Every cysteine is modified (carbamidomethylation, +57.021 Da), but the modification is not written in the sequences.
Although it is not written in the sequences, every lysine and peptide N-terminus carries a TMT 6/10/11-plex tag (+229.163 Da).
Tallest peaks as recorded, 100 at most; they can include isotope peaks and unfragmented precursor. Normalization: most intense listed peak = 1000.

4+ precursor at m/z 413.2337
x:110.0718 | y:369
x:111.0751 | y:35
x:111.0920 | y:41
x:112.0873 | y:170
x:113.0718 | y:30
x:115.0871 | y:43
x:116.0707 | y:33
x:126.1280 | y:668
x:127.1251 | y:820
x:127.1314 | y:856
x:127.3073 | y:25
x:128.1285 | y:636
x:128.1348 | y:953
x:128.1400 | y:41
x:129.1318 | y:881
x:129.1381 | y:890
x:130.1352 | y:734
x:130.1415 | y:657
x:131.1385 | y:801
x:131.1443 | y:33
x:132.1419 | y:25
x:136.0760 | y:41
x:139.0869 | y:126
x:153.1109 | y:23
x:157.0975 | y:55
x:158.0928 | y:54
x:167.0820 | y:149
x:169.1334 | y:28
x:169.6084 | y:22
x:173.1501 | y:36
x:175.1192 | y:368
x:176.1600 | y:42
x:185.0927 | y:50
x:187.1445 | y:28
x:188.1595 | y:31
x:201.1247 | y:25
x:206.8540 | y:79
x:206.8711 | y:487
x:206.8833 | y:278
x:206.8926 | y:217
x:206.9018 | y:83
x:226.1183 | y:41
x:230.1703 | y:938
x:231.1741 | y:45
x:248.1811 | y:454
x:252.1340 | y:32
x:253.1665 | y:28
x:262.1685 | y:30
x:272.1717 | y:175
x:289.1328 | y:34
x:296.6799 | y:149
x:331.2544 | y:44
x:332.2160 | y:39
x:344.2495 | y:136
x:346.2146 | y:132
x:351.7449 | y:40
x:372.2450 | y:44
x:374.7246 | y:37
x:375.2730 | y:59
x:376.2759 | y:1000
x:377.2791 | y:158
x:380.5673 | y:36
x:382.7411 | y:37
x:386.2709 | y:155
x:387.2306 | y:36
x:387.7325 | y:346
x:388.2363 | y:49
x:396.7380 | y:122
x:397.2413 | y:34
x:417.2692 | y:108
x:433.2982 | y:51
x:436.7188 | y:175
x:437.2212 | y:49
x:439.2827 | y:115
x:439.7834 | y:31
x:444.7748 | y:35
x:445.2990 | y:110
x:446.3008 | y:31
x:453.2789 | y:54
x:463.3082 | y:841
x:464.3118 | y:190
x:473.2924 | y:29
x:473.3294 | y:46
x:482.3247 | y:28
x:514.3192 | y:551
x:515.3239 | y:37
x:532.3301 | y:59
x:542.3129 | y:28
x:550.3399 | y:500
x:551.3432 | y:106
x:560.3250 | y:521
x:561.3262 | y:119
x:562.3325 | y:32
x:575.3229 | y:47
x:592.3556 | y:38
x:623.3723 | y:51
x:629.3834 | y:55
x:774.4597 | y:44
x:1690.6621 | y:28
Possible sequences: no reliable match

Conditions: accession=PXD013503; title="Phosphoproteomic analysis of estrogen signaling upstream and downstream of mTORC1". The sample analysed here came from Homo sapiens. Cells digested with trypsin, TMT-labelled, phosphopeptide-enriched and fractionated; LC-MS/MS on a Q Exactive. Conditions of this sample: strain: MCF-7; material: cells; mixed conditions: estrogen; estrogen plus rapamycin. The instrument was Q Exactive.